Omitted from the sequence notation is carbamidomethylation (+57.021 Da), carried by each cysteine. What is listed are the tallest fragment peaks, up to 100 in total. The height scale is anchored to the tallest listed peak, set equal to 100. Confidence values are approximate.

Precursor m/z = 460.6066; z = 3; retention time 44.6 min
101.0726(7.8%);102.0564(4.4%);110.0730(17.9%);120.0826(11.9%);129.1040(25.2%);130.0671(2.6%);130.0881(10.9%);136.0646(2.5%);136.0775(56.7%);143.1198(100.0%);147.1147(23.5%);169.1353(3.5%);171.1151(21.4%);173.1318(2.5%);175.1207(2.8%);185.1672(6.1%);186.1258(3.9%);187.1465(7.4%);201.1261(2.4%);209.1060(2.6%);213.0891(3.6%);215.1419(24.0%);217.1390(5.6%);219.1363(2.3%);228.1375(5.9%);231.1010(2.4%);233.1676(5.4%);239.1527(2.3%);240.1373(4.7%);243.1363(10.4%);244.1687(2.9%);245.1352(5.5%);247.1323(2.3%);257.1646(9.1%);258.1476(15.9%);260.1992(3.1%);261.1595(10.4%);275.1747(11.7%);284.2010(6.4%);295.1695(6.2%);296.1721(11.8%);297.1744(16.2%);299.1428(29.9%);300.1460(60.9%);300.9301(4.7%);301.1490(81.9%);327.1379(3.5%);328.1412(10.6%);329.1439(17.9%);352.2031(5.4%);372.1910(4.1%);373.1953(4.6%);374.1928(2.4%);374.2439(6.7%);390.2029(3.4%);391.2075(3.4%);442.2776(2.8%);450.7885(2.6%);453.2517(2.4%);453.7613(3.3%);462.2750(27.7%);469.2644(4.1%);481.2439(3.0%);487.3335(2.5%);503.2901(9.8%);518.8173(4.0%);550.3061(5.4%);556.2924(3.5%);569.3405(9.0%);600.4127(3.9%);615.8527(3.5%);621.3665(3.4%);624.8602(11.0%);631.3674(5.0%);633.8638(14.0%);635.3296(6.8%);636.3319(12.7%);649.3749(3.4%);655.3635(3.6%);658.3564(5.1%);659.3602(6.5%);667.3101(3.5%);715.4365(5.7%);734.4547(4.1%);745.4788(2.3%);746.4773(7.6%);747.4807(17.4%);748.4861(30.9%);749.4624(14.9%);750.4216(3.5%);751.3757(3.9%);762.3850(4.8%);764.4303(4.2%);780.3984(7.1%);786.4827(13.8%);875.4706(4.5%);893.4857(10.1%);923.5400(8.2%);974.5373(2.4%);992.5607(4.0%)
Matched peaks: 147.1147: y1 +K, 275.1747: y2 +Q, 374.2439: y3 +V, 487.3335: y4 +L, 244.1687: y4 2+, 600.4127: y5 +L, 715.4365: y6 +D, 786.4827: y7 +A, 923.5400: y8 +H, 462.2750: y8 2+, 518.8173: y9 2+ +L, 569.3405: y10 2+ +T, 633.8638: y11 2+ +E, 243.1363: b2 +IE, 780.3984: b7, 893.4857: b8 +L, 129.1040: y1-H2O, 130.0881: y1-NH3, 257.1646: y2-H2O, 258.1476: y2-NH3, 453.7613: y8-NH3 2+, 624.8602: y11-H2O 2+, 762.3850: b7-H2O, 875.4706: b8-H2O, 215.1419: a2, 352.2031: internal-TLH, 481.2439: internal-ETLH, 101.0726: imm. Q, 102.0564: imm. E, 110.0730: imm. H
Top candidate: IETLHADLLVQK [99%]
Mods: none | Precursor error: +11.5 ppm | Explained intensity: 30% | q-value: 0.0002 | Source protein: Diaminopimelate epimerase (dapF, A0AAW9K2Y6) | Protein positions: 105-116 | Protein's organism: Carnobacterium maltaromaticum | Order not shown by the fragments: none

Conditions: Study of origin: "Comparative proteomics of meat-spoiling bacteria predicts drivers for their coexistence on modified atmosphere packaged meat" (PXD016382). Conditions of this sample: material: bacterial cells; medium: meat simulation medium; time: exponential growth phase. The peptides result from digestion with trypsin. The spectra come from Q Exactive HF-X, and fragmentation was by HCD.